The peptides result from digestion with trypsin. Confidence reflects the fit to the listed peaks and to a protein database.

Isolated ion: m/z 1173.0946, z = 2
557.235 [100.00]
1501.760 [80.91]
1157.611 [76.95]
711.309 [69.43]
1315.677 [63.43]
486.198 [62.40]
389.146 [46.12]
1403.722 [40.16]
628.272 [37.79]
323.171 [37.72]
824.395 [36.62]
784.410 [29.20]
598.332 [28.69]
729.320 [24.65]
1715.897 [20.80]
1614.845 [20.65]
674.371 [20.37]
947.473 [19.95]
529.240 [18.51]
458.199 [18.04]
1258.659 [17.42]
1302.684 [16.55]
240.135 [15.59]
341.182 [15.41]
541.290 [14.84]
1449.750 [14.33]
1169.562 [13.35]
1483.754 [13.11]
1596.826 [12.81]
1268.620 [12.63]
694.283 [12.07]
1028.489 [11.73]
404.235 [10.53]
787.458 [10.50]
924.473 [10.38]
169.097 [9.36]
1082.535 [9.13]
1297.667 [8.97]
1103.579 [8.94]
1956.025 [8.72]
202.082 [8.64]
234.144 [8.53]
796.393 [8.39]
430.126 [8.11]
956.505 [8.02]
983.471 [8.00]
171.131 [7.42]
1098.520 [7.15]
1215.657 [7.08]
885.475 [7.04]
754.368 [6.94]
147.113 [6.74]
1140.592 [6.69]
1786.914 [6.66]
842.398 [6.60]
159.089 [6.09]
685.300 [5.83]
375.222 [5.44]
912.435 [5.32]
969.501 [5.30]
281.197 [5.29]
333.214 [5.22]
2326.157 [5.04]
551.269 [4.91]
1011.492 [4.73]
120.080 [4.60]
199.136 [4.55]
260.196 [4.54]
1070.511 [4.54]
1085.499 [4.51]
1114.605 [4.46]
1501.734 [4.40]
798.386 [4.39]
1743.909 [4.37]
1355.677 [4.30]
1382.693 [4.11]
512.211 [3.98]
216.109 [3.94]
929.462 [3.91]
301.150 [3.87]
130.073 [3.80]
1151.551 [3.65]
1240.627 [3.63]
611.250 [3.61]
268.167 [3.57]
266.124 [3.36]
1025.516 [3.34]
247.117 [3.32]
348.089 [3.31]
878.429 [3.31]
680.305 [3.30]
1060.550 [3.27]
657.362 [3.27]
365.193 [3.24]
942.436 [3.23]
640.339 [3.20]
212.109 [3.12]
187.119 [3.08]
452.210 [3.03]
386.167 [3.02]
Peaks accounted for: 147.113 is y1, 260.196 is y2, 375.222 is y3, 674.371 is y6, 787.458 is y7, 1114.605 is y10, 1215.657 is y11, 1302.684 is y12, 1449.750 is y13, 1596.826 is y14, 1743.909 is y15, 268.167 is b3-H2O, 878.429 is b8-H2O, 1025.516 is b9-H2O, 120.080 is immonium F
Proposed peptide: VVSTNTFFFSTNNVIGEIDIK
P(correct): 90%
PTMs: none
Elemental formula: C107H165N25O34
Matched intensity: 9%
Backbone bonds with an ion: 11 of 20
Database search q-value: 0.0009
Measured neutral mass: 2344.175 Da
Specificity: one end was not made by the enzyme
Residues the ladder does not order: V1-T6, N12-V14, G16-I18